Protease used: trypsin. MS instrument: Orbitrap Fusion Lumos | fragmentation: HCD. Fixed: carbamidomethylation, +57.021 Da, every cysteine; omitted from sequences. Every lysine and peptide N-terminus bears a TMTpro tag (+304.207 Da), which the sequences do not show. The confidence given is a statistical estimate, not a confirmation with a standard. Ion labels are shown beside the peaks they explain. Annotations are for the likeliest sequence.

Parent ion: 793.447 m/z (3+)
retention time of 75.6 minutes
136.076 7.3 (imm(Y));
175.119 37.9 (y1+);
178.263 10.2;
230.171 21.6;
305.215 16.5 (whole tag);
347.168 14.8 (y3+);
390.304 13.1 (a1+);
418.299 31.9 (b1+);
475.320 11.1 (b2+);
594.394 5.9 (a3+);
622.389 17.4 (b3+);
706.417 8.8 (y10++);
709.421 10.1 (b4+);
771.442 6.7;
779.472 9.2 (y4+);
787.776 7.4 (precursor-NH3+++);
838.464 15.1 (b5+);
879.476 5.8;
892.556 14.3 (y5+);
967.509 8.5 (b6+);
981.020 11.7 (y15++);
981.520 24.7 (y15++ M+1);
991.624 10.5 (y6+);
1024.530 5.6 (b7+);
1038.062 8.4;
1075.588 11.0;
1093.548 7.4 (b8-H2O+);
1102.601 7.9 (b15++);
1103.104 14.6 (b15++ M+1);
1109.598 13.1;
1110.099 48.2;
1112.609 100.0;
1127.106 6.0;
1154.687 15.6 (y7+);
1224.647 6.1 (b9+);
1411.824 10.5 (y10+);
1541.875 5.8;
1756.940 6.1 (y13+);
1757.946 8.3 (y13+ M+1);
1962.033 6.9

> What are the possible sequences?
{"LGFSEEGSLYVLKGDR": "99%"}